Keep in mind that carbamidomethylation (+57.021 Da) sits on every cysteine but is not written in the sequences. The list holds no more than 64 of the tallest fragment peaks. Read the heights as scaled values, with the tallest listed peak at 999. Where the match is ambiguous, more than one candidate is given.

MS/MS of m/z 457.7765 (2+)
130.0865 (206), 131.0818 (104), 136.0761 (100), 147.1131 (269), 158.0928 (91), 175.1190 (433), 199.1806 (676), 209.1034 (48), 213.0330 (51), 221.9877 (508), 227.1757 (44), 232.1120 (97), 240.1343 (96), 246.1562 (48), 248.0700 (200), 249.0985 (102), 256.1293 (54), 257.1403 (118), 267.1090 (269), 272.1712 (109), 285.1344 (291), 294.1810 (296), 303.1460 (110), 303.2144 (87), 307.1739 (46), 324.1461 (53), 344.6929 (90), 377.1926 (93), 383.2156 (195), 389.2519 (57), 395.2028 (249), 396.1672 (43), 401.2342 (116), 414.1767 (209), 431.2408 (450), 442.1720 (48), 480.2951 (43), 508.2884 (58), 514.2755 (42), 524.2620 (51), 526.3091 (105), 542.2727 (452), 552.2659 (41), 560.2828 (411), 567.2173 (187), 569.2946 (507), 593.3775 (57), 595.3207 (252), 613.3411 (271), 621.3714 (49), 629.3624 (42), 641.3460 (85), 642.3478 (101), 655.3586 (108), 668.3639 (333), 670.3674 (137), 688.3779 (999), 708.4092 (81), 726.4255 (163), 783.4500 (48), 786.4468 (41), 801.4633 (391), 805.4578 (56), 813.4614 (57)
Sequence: LLKEHFK (confidence 99%)
Modified residues: none | Formula: C44H71N11O10 | Monoisotopic mass: 913.5385 Da | Error: -0.1 ppm | Share of listed intensity explained: 55% | Cleavages seen: 6 of 6 | Protein match: ATP citrate synthase (KK1_012432, A0A151TGI5) | Protein positions: 14-20 | Species: Cajanus cajan
Assigned peaks:
m/z 130.09: y1-NH3
m/z 147.11: y1
m/z 199.18: a2
m/z 227.18: b2
m/z 249.10: int. EH-H2O
m/z 257.14: int. HF-CO
m/z 267.11: int. EH
m/z 285.13: int. HF
m/z 294.18: y2
m/z 344.69: y5²⁺
m/z 377.19: int. KEH-H2O
m/z 395.20: int. KEH
m/z 396.17: int. EHF-H2O
m/z 401.23: y6²⁺
m/z 414.18: int. EHF
m/z 431.24: y3
m/z 508.29: int. LKEH
m/z 542.27: y4-H2O
m/z 560.28: y4
m/z 593.38: a5
m/z 621.37: b5
m/z 670.37: y5-H2O
m/z 688.38: y5
m/z 783.45: y6-H2O
m/z 801.46: y6

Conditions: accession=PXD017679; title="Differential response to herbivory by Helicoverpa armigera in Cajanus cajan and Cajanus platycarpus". The sample comes from Cajanus cajan. The sample: material: leaf. Proteolysis was carried out with trypsin. Spectra were acquired on Q Exactive HF.